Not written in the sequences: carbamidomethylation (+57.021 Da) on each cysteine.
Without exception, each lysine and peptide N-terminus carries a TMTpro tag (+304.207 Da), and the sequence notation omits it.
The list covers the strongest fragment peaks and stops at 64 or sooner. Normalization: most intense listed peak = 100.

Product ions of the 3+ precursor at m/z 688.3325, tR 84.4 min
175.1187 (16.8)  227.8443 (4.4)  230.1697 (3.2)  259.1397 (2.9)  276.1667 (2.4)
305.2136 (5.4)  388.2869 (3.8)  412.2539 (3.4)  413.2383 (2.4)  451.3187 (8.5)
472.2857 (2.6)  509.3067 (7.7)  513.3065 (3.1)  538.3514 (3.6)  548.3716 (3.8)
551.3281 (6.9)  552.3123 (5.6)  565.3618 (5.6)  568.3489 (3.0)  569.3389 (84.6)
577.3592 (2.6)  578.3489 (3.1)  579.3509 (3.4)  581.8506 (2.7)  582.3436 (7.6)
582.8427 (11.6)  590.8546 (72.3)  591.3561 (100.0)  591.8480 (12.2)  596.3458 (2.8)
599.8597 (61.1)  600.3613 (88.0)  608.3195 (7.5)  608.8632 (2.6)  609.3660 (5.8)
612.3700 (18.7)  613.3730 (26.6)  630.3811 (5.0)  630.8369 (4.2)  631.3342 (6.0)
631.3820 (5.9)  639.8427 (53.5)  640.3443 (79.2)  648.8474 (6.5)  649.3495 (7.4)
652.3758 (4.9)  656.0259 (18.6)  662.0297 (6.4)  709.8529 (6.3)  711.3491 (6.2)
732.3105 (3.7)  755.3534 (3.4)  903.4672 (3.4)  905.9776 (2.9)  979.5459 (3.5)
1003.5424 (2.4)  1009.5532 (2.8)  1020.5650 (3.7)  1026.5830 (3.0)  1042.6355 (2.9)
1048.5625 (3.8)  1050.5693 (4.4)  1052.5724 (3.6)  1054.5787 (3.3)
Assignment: unknown

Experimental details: The sample analysed here came from Homo sapiens. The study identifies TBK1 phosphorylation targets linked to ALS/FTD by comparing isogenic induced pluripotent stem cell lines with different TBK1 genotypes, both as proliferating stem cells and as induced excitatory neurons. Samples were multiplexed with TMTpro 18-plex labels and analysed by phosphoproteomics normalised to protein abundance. The sample: method: TMTpro 18-plex, Orbitrap HCD MS2. The sample was digested using trypsin. Peptide fragmentation: HCD.